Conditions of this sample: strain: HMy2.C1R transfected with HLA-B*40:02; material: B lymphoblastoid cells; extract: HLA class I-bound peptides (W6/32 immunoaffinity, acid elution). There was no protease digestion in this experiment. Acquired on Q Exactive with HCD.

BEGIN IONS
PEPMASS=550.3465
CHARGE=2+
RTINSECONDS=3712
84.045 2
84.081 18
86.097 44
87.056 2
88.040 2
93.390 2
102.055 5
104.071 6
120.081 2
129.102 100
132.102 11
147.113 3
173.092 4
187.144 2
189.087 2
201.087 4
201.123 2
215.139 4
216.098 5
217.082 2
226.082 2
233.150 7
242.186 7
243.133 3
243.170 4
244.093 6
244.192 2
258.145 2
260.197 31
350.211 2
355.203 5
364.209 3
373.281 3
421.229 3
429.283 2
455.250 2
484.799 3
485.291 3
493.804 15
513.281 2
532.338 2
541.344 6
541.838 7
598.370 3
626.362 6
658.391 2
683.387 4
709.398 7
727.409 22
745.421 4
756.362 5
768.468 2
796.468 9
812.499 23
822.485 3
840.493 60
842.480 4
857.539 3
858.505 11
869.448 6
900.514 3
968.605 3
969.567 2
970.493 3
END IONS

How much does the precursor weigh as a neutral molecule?
Taking the proton mass 1.00728 off the m/z and then multiplying by 2 gives 1098.678 Da.

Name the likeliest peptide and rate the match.
LERNITIKL - 99%

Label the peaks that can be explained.
132.102 [y1] | 260.197 [y2] | 373.281 [y3] | 429.283 [y7^2+] | 493.804 [y8^2+] | 243.133 [b2] | 513.281 [b4] | 626.362 [b5] | 727.409 [b6] | 364.209 [b6^2+] | 840.493 [b7] | 484.799 [b8^2+] | 242.186 [y2-H2O] | 243.170 [y2-NH3] | 969.567 [y8-NH3] | 485.291 [y8-NH3^2+] | 709.398 [b6-H2O] | 355.203 [b6-H2O^2+] | 822.485 [b7-H2O] | 215.139 [a2] | 598.370 [a5] | 812.499 [a7] | 541.344 [prec-H2O^2+] | 541.838 [prec-NH3^2+] | 84.045 [immonium E-H2O] | 84.081 [immonium K-NH3] | 86.097 [immonium L/I] | 87.056 [immonium N] | 102.055 [immonium E]

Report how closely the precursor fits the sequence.
Computed m/z 550.3453, giving +2.1 ppm error.

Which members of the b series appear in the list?
b2, b4, b5, b6, b7 and b8.

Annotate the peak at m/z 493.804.
The ion observed at m/z 493.804 is y8^2+. It represents the last 8 residues (ERNITIKL), charge 2+.

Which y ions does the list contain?
y1, y2, y3, y7 and y8.